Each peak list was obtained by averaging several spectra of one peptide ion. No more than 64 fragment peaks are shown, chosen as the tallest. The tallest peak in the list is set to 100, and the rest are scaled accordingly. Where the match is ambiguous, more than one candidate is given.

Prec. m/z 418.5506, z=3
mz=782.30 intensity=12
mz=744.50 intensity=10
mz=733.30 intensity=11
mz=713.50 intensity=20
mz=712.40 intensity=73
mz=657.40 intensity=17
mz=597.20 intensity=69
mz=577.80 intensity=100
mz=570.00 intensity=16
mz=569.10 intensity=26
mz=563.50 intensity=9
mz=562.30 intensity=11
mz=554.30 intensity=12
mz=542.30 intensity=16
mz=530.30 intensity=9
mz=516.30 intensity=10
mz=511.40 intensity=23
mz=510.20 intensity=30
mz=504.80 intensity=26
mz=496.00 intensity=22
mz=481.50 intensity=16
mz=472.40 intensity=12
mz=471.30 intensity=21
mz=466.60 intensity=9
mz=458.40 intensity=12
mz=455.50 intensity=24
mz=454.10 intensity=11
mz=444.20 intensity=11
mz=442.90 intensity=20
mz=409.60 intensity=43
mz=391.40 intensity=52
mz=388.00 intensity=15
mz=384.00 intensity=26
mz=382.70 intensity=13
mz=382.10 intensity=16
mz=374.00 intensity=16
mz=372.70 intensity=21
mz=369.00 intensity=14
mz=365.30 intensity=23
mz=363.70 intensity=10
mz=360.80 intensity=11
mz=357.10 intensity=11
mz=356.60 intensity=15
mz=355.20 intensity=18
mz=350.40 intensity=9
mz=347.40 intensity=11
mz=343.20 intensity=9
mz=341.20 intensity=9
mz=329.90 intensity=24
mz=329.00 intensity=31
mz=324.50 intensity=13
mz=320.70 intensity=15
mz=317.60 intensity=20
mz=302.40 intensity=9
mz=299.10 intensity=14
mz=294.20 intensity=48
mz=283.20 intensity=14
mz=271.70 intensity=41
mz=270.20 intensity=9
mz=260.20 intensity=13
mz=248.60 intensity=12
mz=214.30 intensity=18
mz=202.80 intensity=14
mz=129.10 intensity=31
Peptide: VKQVSDSSEFK - very high
Formula: C54H88N14O20 | Theoretical neutral mass: 1252.6299 Da | Backbone bonds with an ion: 6 of 10 | Taxon: Schizosaccharomyces pombe | Residues whose order the peaks leave open: K2-S5, S8-E9
Identified fragments: 129.10 y(1)-H2O+, 271.70 b(5)++, 294.20 y(2)+, 299.10 y(5)++, 329.00 b(6)++, 356.60 y(6)++, 372.70 b(7)++, 510.20 y(4)+, 542.30 b(5)+, 554.30 b(10)++, 577.80 y(10)++, 597.20 y(5)+, 657.40 b(6)+, 712.40 y(6)+, 713.50 y(6)+ M+1, 744.50 b(7)+

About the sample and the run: Species sampled: Schizosaccharomyces pombe. MS2 fragmentation method: CID. MS2 resolution: low (0.5 m/z tolerance).